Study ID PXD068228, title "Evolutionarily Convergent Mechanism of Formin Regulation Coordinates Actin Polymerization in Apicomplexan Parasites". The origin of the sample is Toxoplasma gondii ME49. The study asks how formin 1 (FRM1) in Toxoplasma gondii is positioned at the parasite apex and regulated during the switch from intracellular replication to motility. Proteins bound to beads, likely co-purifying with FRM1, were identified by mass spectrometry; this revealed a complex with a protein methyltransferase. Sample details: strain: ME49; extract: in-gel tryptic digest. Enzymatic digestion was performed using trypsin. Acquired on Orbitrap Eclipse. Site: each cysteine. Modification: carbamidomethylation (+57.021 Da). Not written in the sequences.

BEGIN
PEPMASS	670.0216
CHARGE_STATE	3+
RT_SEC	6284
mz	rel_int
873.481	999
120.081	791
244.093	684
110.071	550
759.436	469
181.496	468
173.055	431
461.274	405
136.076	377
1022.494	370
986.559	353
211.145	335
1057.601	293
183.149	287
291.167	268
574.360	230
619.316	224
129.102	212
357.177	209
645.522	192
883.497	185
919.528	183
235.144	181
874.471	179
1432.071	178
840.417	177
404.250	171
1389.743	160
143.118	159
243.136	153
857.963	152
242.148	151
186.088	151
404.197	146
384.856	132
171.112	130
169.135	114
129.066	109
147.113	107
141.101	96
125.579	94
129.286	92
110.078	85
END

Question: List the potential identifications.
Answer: DGALYVFGQAINGQLGLGSK, 0.99

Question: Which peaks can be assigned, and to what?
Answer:
147.11	y1
291.17	y3
404.25	y4
461.27	y5
574.36	y6
759.44	y8
873.48	y9
986.56	y10
1057.60	y11
1389.74	y14
173.06	b2
244.09	b3
357.18	b4
619.32	b6
1022.49	b10
129.10	y1-H2O
874.47	y17-NH3 2+
129.07	int GA
143.12	int LG-CO
171.11	int LG
186.09	int GQ
242.15	int QL
120.08	Imm-F
136.08	Imm-Y

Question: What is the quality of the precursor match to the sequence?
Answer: Calculated m/z: 670.0215; error: +0.2 ppm.

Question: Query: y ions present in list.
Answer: y1, y3, y4, y5, y6, y8, y9, y10, y11 and y14.

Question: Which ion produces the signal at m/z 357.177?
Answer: m/z 357.177, ion b4, the first 4 residues (DGAL), charge 1+.